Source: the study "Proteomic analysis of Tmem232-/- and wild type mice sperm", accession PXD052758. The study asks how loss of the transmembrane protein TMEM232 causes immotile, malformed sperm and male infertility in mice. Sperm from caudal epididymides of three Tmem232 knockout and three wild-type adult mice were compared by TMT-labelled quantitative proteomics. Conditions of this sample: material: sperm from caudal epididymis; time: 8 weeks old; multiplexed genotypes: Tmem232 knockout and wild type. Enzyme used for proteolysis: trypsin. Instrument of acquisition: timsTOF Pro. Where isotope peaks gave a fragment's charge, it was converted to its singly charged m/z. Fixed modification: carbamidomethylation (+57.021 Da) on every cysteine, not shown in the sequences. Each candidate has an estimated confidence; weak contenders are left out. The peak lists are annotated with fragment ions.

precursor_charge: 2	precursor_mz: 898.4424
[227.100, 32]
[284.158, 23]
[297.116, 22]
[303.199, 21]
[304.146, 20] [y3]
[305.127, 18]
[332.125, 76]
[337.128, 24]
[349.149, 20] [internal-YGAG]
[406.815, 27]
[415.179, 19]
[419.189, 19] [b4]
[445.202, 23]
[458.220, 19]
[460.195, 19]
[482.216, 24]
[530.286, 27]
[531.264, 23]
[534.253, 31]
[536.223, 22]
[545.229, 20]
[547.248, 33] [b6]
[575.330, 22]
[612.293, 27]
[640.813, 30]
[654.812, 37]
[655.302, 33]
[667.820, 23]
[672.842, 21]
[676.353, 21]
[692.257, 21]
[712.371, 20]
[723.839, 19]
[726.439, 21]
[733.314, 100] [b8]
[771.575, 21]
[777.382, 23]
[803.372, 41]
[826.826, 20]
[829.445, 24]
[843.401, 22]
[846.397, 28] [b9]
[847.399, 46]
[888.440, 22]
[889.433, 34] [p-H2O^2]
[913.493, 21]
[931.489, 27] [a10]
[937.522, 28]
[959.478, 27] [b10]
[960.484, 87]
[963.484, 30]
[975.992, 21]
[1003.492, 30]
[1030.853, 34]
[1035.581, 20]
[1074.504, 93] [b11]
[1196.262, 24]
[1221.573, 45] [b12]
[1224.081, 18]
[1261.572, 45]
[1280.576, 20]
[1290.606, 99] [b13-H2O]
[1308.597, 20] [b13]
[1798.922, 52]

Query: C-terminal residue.
It is valine (V).

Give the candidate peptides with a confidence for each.
- APSYGAGELLDFSLADAV	0.99